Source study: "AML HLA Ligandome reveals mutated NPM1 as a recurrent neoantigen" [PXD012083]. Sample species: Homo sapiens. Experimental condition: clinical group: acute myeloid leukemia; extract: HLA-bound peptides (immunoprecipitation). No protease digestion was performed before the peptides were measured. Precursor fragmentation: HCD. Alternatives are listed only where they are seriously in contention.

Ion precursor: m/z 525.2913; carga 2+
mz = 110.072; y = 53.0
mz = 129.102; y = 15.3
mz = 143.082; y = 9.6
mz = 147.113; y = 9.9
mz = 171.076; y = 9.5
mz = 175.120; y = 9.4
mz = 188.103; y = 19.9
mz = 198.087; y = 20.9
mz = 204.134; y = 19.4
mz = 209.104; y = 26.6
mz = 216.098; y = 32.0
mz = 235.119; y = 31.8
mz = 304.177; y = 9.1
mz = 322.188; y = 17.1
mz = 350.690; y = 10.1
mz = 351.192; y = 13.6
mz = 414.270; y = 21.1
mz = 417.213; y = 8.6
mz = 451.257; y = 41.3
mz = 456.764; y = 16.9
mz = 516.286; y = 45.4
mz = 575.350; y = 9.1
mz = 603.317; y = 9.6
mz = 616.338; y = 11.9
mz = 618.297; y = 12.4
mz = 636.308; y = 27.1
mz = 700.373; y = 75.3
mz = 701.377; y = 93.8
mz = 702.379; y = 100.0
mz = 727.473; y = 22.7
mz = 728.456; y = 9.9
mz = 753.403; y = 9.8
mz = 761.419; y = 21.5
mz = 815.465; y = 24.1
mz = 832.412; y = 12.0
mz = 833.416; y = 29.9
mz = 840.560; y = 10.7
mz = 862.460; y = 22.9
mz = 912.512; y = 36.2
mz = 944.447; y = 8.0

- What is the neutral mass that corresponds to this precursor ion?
  The expression (m/z − 1.00728) × 2 evaluates to 1048.568 Da.

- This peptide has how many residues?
  Peptide length = 10 residues.

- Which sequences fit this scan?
  HPSTVNPLGK [99%]

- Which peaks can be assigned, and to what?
  110.072 = immonium H | 129.102 = y1-H2O+ | 147.113 = y1+ | 204.134 = y2+ | 235.119 = b2+ | 414.270 = y4+ | 456.764 = y9++ | 516.286 = prec-H2O++ | 618.297 = b6-H2O+ | 636.308 = b6+ | 815.465 = y8+ | 912.512 = y9+

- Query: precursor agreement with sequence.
  The computed m/z is 525.2905; the error is therefore +1.4 ppm.

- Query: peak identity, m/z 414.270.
  What appears at m/z 414.270 is y4+, namely the last 4 residues (PLGK), charge 1+.

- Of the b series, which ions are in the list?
  b2 and b6.